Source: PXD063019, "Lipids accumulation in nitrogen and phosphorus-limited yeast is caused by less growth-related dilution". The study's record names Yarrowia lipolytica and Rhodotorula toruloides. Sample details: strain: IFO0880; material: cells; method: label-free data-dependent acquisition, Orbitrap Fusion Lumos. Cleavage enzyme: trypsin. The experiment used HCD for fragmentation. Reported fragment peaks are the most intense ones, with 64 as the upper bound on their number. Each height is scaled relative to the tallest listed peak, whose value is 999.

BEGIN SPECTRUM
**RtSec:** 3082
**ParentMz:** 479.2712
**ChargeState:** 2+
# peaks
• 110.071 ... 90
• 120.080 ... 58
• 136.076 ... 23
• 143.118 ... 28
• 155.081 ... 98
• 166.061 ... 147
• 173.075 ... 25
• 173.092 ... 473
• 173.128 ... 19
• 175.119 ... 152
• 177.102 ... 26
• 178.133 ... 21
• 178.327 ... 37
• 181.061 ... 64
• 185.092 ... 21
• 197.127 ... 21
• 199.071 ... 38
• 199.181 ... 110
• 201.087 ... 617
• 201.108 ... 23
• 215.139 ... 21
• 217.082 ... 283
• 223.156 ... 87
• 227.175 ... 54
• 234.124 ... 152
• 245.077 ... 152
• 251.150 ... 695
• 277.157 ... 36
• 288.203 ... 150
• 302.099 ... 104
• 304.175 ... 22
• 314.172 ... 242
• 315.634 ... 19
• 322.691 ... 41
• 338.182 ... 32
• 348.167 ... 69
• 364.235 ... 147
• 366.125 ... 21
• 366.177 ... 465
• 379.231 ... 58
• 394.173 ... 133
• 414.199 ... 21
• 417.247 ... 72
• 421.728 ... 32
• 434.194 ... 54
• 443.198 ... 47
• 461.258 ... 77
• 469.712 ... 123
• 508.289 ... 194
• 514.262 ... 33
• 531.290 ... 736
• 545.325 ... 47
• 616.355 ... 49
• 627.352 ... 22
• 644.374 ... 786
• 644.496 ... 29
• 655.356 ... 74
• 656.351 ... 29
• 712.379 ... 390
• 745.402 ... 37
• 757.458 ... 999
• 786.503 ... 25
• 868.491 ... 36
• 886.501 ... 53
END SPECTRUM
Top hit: AELLNELR
Confidence: confident, 99%
Formula: C41H72N12O14 | Mass error: -1.3 ppm | Backbone bonds with an ion: 7 of 7
Matched peaks: 173.092 -> a_2, 175.119 -> y_1, 199.181 -> internal LL-CO, 201.087 -> b_2, 227.175 -> internal LL, 288.203 -> y_2, 314.172 -> b_3, 322.691 -> y_5 2+, 379.231 -> y_6 2+, 417.247 -> y_3, 514.262 -> y_4-NH3, 531.290 -> y_4, 627.352 -> y_5-NH3, 644.374 -> y_5, 757.458 -> y_6, 868.491 -> y_7-H2O, 886.501 -> y_7